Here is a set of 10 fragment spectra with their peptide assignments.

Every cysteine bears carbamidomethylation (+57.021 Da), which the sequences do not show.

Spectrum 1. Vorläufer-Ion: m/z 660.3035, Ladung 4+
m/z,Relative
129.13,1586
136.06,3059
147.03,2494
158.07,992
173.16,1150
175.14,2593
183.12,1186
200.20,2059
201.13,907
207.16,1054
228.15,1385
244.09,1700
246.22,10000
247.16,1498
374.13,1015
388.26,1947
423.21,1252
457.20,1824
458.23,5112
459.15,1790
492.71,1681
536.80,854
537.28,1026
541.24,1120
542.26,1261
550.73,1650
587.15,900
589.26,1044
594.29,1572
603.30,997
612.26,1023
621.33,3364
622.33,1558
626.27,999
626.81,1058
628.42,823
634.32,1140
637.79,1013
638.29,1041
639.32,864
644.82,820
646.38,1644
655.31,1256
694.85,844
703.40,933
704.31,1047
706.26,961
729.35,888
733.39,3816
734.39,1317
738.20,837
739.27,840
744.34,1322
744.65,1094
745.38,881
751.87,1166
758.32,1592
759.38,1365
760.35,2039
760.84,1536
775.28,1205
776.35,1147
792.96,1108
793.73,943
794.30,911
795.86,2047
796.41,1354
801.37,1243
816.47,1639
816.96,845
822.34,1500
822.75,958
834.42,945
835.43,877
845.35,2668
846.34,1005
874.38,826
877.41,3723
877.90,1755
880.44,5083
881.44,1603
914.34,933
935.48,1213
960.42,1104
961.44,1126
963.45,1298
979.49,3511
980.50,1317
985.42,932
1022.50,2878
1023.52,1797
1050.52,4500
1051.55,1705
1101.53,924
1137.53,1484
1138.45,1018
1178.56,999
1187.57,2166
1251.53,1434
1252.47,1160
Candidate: SSSFNTDRIEHIYQDSHYPDAR
Estimated probability: 0.99
Modified residues: none | Intensity explained: 31% | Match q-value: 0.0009 | Order not fixed by the main ion series: S1-D7, R8-E10, Y13-Q14, P19-D20, A21-R22
Peak annotations:
ion	m/z
y_2	246.22
y_4	458.23
y_5	621.33
y_6	758.32
y_7	845.35
y_8	960.42
y_10	1251.53
b_7	739.27
b_10	1137.53
b_11 2+	637.79
y_2-H2O	228.15
y_5-H2O	603.30
b_3-H2O	244.09
b_8-H2O	877.41
y_1-NH3 or b_2-NH3	158.07
y_1 or b_2	175.14
Y immonium	136.06
y_4 isotope	459.15
y_5 isotope	622.33
y_7 isotope	846.34
b_10 isotope	1138.45
y_10 isotope	1252.47

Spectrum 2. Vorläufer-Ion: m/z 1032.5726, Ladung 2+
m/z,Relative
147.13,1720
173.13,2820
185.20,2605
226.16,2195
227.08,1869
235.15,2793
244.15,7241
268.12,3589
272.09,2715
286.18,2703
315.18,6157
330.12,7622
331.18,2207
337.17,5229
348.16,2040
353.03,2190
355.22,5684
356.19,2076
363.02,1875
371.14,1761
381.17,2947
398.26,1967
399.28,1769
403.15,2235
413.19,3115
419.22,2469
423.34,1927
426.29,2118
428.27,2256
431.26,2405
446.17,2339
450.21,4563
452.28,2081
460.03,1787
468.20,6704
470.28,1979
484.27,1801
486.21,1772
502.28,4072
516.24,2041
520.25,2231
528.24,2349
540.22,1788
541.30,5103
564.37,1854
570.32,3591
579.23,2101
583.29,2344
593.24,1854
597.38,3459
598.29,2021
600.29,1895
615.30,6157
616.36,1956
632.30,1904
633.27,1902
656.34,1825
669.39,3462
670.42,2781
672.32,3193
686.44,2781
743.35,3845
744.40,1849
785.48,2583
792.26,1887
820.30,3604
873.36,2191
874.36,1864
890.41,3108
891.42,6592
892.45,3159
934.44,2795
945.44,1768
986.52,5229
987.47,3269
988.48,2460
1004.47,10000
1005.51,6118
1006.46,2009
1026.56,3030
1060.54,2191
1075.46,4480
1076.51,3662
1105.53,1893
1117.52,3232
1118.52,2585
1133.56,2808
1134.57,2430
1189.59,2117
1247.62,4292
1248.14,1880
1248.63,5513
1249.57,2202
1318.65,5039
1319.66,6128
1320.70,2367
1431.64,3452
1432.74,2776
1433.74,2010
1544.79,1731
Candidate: FSIATLLANFSDDKLIAPK
Estimated probability: 0.99
Modified residues: none | Intensity explained: 30% | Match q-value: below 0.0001 | Order not fixed by the main ion series: F1-S2, S11-D13
Peak annotations:
ion	m/z
y_1	147.13
y_2	244.15
y_3	315.18
y_4	428.27
y_5	541.30
y_6	669.39
y_9	986.52
y_10	1133.56
y_11	1247.62
y_12	1318.65
y_13	1431.64
y_14	1544.79
b_2	235.15
b_3	348.16
b_4	419.22
b_5	520.25
y_2-H2O	226.16
b_3-H2O	330.12
b_5-H2O	502.28
b_6-H2O	615.30
b_10-H2O	1060.54
b_6-H2O isotope	616.36
y_9 isotope	987.47
y_10 isotope	1134.57
y_13 isotope	1432.74

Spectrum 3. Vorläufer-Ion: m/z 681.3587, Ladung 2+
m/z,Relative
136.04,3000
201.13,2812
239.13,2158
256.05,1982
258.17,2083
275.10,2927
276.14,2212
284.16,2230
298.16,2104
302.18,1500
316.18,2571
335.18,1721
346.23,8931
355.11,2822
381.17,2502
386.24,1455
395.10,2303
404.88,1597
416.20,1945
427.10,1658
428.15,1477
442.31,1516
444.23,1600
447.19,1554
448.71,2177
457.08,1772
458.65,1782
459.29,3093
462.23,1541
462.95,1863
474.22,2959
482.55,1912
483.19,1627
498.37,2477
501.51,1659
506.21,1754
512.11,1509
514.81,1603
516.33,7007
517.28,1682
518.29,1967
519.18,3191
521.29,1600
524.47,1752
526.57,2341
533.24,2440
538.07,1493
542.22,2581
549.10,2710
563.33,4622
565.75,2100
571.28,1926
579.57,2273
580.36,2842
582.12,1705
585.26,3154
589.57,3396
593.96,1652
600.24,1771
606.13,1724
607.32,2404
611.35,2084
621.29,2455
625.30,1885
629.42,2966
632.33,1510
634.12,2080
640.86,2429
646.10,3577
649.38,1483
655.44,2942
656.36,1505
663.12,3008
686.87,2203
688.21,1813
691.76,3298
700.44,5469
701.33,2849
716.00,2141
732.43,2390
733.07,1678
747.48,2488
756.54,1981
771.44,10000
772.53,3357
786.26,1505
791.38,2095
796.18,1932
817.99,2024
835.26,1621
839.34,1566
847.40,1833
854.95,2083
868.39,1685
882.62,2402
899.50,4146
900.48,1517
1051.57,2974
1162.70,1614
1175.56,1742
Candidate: VTDM(+15.99)QAAIGIAQK
Estimated probability: 0.99
Modified residues: oxidation on M4 | Intensity explained: 28% | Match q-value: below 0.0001 | Order not fixed by the main ion series: V1-T2, Q12-K13
Peak annotations:
ion	m/z
y_2	275.10
y_3	346.23
y_4	459.29
y_5	516.33
y_6	629.42
y_7	700.44
y_8	771.44
y_8 2+	386.24
y_9	899.50
b_2	201.13
b_3	316.18
y_2-NH3	258.17
y_4-NH3	442.31
b_3-H2O	298.16
y_5 isotope	517.28
y_7 isotope	701.33
y_8 isotope	772.53
y_9 isotope	900.48

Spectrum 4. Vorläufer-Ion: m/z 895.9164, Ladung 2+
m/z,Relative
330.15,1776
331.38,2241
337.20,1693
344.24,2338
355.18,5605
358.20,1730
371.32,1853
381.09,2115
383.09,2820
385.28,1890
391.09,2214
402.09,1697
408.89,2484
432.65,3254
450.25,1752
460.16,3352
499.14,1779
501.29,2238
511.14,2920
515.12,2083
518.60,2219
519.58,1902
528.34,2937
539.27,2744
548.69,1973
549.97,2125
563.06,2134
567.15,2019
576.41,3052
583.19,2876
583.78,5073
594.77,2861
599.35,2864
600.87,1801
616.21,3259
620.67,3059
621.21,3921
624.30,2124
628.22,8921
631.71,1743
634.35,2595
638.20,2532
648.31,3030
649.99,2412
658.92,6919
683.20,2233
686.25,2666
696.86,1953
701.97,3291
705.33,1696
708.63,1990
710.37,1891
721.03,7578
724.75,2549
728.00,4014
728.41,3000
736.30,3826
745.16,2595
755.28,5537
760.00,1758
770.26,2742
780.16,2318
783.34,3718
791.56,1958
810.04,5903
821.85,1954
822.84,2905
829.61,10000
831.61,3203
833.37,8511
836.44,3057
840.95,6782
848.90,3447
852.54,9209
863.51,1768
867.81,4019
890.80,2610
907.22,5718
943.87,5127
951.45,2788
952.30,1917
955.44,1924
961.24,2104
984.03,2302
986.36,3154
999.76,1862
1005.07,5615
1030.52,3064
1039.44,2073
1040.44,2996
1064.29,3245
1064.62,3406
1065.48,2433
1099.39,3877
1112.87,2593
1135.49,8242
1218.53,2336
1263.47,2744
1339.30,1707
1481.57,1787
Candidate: IGDNQQAIDDCTEAIK
Estimated probability: 0.90
Modified residues: only the fixed ones | Intensity explained: 14% | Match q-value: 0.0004 | Order not fixed by the main ion series: I1-Q5, D10-T12, A14-K16
Peak annotations:
ion	m/z
y_3	331.38
y_4	460.16
y_7	836.44
y_8	951.45
y_9	1064.62
y_10	1135.49
y_11	1263.47
b_5	528.34
b_9	955.44
b_4-NH3	383.09
b_5-NH3	511.14
b_6-H2O	638.20
b_7-NH3	710.37
y_8 isotope	952.30
y_9 isotope	1065.48

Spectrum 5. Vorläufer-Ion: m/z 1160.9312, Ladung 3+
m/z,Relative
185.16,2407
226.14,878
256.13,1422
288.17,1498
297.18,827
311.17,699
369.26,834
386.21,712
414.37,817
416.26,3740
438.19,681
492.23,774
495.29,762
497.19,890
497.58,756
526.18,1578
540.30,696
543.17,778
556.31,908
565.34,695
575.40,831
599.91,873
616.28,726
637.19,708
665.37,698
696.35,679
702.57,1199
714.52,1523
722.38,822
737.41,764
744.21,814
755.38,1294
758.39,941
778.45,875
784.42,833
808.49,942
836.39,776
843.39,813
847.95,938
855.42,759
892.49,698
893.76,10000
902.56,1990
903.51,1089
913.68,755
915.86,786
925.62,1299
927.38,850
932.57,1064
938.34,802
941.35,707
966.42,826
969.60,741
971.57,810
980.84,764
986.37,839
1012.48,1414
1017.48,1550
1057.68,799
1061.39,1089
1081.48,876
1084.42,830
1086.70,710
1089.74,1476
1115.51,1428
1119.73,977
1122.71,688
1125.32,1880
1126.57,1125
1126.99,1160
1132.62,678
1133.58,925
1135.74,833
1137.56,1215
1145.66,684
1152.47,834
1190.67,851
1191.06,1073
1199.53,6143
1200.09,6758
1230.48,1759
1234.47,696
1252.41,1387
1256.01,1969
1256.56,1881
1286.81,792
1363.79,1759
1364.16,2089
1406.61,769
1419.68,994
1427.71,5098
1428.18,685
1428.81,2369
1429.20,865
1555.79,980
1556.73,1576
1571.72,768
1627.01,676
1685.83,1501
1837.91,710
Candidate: LVGGSVNQSQLPASSQGSVEKPVVDDELEDLRK
Estimated probability: 0.90
Modified residues: none | Intensity explained: 32% | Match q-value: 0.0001 | Order not fixed by the main ion series: L1-S5, V6-N7, S9-Q10, P12-A13, S14-S18, V19-E20, P22-V23, E27-D30, L31-K33
Peak annotations:
ion	m/z
y_3	416.26
y_7	902.56
y_8	1017.48
y_9	1132.62
y_10 2+	616.28
y_12	1427.71
y_12 2+	714.52
y_13	1555.79
y_13 2+	778.45
y_15 2+	892.49
y_20 3+	744.21
y_22 2+	1200.09
y_23 2+	1256.01
y_25 2+	1364.16
y_26 2+	1428.18
b_5	414.37
b_8	755.38
y_22-H2O 2+	1190.67
b_6-H2O	495.29
b_8-H2O	737.41
b_13-NH3	1234.47
a_2	185.16
a_5	386.21
y_20 2+ or y_9-NH3	1115.51
y_7 isotope	903.51

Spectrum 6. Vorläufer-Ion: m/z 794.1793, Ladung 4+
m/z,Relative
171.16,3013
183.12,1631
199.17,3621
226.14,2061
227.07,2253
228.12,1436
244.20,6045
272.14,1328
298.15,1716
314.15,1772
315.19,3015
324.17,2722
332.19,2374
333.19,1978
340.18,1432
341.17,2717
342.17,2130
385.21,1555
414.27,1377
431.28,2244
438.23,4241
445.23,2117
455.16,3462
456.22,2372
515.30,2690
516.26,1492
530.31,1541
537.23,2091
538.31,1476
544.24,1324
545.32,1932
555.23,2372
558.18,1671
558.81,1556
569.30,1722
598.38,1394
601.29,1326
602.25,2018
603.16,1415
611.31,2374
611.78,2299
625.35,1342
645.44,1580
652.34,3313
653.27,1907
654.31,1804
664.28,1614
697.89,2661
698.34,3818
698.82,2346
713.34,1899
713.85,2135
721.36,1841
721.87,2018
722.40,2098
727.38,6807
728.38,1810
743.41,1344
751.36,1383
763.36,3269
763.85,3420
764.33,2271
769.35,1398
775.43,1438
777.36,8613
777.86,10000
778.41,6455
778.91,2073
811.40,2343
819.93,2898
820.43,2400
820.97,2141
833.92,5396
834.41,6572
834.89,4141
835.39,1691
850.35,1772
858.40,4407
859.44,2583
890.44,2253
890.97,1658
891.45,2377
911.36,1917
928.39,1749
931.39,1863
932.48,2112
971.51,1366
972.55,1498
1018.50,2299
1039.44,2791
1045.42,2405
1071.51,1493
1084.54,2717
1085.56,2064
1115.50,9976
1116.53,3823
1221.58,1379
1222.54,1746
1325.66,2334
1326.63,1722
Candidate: ILAFAHGFNIHFGQIIPPENVDVVMVAPK
Estimated probability: 0.99
Modified residues: none | Intensity explained: 26% | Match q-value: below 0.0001 | Order not fixed by the main ion series: I1-A3, A5-N9, F12-G13, P17-E19, N20-V21, P28-K29
Peak annotations:
ion	m/z
y_2	244.20
y_3	315.19
y_4	414.27
y_5	545.32
y_7	743.41
y_8	858.40
y_10	1071.51
b_3	298.15
b_4	445.23
b_9	971.51
b_10	1084.54
b_11	1221.58
b_11 2+	611.31
b_13 2+	713.34
b_14 2+	777.86
b_15 2+	834.41
b_16 2+	890.44
y_2-H2O	226.14
a_2	199.17
b_2 or y_2-NH3	227.07
y_15 2+ or b_22 3+	811.40
y_8 isotope	859.44
b_10 isotope	1085.56

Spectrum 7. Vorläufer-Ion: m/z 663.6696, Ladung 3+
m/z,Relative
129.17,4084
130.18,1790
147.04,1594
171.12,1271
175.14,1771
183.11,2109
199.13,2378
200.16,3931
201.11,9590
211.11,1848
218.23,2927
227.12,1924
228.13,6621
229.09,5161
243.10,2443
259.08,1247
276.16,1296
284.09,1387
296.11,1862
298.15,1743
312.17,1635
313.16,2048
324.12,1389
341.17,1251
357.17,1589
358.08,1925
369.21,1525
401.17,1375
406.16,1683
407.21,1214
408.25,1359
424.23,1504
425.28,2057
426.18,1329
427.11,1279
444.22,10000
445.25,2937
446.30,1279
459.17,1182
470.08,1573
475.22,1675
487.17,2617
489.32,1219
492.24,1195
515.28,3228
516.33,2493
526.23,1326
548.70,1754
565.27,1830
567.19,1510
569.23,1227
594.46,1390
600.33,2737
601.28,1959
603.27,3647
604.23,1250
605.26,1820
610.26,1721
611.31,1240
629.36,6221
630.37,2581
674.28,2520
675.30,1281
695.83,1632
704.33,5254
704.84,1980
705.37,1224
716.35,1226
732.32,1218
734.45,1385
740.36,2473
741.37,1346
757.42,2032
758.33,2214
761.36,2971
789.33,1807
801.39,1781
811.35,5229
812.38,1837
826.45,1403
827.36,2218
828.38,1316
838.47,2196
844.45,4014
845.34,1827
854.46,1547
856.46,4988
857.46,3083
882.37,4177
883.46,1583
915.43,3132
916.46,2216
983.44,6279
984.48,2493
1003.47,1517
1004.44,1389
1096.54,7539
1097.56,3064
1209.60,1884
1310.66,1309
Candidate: DLEELKQFAASQNAPEAK
Estimated probability: 0.99
Modified residues: none | Intensity explained: 39% | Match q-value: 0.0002 | Order not fixed by the main ion series: D1-E3, K6-Q7, P15-E16
Peak annotations:
ion	m/z
y_1	147.04
y_2	218.23
y_4	444.22
y_5	515.28
y_6	629.36
y_7	757.42
y_8	844.45
y_9	915.43
y_11 2+	567.19
y_13 2+	695.83
b_3	358.08
b_4	487.17
b_5	600.33
b_7	856.46
b_8	1003.47
y_1-H2O	129.17
y_2-H2O	200.16
y_7-NH3	740.36
y_8-H2O	826.45
y_8-NH3	827.36
b_2-H2O	211.11
b_7-H2O	838.47
a_2	201.11
a_4	459.17
y_4 isotope	445.25
y_6 isotope	630.37
y_7-NH3 isotope	741.37
y_8-NH3 isotope	828.38
y_8 isotope	845.34
b_7 isotope	857.46
y_9 isotope	916.46

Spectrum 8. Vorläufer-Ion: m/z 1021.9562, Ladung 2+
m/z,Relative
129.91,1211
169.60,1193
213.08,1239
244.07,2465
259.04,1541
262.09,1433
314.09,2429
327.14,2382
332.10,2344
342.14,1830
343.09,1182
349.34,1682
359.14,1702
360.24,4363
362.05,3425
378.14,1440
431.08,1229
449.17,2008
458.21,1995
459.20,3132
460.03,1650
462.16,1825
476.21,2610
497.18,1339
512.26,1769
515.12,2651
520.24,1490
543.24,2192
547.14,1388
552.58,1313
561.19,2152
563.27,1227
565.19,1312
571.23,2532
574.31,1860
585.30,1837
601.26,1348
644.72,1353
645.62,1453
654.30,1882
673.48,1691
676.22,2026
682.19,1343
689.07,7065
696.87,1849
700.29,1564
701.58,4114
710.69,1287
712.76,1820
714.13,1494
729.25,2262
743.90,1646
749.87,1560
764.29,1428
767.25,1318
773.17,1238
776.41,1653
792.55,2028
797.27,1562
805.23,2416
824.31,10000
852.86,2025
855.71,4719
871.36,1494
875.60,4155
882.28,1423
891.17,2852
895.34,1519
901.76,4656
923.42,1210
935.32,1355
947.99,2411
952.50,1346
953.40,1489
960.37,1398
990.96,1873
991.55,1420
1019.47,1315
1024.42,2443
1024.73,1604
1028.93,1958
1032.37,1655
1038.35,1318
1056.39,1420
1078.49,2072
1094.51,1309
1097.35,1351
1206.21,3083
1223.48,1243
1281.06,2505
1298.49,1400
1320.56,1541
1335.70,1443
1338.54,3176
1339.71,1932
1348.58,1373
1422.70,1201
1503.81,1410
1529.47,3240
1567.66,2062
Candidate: ETFVDIDQAAEGTTTDSDK
Estimated probability: 0.99
Modified residues: none | Intensity explained: 24% | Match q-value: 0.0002 | Order not fixed by the main ion series: E1-F3, V4-I6, Q8-A9, T15-D16, D18-K19
Peak annotations:
ion	m/z
y_2	262.09
y_3	349.34
y_5	565.19
y_7	767.25
y_8	824.31
y_9	953.40
y_10	1024.42
y_12	1223.48
y_13	1338.54
b_3	378.14
b_9	1019.47
y_2-H2O	244.07
y_3-NH3	332.10
y_9-H2O	935.32
y_13-H2O	1320.56
b_2-H2O	213.08
b_3-H2O	360.24
b_4-H2O	459.20
b_5-H2O	574.31
a_4	449.17
y_13 isotope	1339.71

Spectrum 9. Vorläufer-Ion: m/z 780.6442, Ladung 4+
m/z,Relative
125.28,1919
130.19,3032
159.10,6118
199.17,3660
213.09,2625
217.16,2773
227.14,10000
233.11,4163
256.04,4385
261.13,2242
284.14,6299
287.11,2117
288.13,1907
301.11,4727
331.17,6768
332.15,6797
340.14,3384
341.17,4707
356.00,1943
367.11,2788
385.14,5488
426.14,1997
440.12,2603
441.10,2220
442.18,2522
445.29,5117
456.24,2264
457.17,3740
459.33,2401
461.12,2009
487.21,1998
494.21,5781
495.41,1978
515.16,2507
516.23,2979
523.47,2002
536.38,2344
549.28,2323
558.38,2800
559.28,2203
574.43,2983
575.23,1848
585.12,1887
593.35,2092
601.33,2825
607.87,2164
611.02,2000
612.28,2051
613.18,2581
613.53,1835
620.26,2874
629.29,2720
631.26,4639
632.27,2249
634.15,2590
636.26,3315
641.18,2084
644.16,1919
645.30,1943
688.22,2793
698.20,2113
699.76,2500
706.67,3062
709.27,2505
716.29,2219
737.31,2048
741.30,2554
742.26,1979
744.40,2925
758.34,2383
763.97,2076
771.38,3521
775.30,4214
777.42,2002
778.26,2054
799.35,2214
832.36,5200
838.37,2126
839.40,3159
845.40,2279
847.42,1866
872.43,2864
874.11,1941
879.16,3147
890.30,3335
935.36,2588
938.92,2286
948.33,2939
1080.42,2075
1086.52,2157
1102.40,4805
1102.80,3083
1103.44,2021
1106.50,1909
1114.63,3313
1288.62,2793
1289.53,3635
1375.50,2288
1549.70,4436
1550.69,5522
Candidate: LLLFAPDATPWTMISSSWEQTIHYPSK
Estimated probability: 0.99
Modified residues: none | Intensity explained: 27% | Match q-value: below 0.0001 | Order not fixed by the main ion series: F4-A5, P6-M13, E19-Q20, P25-K27
Peak annotations:
ion	m/z
y_3	331.17
y_4	494.21
y_5	631.26
y_6	744.40
y_7	845.40
y_9	1102.40
y_10	1288.62
y_11	1375.50
y_13	1549.70
y_13 2+	775.30
y_14 2+	832.36
b_2	227.14
b_3	340.14
b_5	558.38
y_16-H2O 2+	938.92
a_2	199.17
a_4	459.33
b_4 or y_8 2+	487.21
W immonium	159.10
y_5 isotope	632.27

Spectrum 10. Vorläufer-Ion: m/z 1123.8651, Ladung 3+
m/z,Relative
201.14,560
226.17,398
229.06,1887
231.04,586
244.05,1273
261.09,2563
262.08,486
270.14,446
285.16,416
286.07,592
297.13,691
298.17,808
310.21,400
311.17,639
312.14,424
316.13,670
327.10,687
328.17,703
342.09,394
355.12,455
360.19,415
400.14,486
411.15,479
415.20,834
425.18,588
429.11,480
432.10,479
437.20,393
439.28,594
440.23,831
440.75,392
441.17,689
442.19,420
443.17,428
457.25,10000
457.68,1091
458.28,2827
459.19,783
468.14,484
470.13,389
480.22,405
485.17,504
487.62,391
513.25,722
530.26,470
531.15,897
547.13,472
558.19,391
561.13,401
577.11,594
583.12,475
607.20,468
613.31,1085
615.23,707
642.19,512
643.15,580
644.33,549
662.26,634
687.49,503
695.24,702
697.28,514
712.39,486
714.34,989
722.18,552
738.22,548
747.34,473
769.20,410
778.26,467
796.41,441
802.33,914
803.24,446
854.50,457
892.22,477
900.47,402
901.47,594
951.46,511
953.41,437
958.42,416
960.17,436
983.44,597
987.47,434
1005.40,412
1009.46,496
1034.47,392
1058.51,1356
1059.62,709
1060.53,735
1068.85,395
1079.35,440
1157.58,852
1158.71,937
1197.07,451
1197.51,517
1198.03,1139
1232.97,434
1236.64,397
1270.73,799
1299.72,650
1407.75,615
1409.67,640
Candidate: LDSTNEDDSPMVTEEDIAHIVASWTGVPVNK
Estimated probability: 0.99
Modified residues: none | Intensity explained: 39% | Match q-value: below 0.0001 | Order not fixed by the main ion series: L1-D2, T4-N5, E6-S9, P10-D16, I17-A18, G26-V27, N30-K31
Peak annotations:
ion	m/z
y_2	261.09
y_3	360.19
y_4	457.25
y_6	613.31
y_7	714.34
y_8	900.47
y_9	987.47
y_10	1058.51
y_11	1157.58
y_12	1270.73
y_13	1407.75
y_15 2+	796.41
y_22 2+	1197.07
b_2	229.06
b_3	316.13
b_5	531.15
y_2-NH3	244.05
y_4-NH3	440.23
b_6-H2O	642.19
a_2	201.14
b_3-H2O or y_6-H2O 2+	298.17
y_10 isotope	1059.62

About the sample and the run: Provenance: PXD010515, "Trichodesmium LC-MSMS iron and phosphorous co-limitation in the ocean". This sample is of Trichodesmium erythraeum IMS101 origin. The sample: strain: IMS101. The proteins underwent trypsin digestion. Tandem mass spectra were obtained on Orbitrap Fusion. Expect fragment mass errors of up to 0.5 m/z.